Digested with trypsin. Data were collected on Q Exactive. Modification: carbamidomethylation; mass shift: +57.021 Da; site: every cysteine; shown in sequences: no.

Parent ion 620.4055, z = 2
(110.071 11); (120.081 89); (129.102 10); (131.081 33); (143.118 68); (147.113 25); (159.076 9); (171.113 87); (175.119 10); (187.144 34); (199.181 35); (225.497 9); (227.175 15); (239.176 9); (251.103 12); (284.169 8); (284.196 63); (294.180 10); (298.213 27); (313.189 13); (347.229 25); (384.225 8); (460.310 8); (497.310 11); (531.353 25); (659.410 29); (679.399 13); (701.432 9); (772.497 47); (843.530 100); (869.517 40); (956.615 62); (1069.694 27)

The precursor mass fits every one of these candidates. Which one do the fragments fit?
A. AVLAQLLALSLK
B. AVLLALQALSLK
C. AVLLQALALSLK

AVLLALQALSLK, candidate B.

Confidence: confident
Peaks accounted for:
ion	m/z
y8	843.530
b2	171.113
a2	143.118
b3	284.196
y9	956.615
y7	772.497
int. LL-CO	199.181
y6	659.410
y10	1069.694
int. LLA	298.213
y3	347.229
y1	147.113
y5	531.353
int. LL	227.175
int. ALQ	313.189
y1-H2O	129.102
int. ALQA	384.225
y4	460.310